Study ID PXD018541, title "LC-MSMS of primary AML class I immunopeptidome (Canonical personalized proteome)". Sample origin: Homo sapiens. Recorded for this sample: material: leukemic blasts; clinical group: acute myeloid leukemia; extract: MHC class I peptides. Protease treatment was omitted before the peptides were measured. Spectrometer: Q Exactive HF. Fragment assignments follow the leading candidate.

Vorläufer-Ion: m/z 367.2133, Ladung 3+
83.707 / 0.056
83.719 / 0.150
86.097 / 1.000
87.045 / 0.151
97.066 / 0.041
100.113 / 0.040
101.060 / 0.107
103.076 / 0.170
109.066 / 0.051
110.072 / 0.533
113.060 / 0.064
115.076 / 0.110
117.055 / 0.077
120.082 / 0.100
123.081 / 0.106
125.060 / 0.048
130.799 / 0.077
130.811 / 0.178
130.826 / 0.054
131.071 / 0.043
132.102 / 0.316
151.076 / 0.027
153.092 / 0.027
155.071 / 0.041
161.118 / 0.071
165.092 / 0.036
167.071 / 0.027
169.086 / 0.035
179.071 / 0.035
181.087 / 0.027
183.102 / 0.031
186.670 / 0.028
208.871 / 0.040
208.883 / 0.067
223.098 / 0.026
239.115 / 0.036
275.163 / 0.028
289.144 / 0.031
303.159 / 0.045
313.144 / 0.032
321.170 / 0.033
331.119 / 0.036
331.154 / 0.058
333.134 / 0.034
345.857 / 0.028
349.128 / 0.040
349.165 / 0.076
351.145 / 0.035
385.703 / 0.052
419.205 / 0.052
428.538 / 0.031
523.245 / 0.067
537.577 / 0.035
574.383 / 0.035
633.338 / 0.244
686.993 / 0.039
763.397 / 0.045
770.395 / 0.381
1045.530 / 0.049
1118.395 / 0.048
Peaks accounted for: 132.102 (y1), 419.205 (b3), 633.338 (b5), 770.395 (b6), 385.703 (b6^2+), 239.115 (TH internal), 86.097 (immonium L/I), 110.072 (immonium H), 120.082 (immonium F)
Best candidate: FRDITHVVL - 0.95
Mods: none; Molecular formula: C51H82N14O13; Calculated mass: 1098.6186 Da; Error: -0.5 ppm; Intensity explained: 49%; Cleavages seen: 4 of 8; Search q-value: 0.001; From protein: Non-receptor tyrosine-protein kinase TYK2 (TYK2, P29597); Position in protein: 380-388; Order not fixed by the main ion series: F1-D3, I4-T5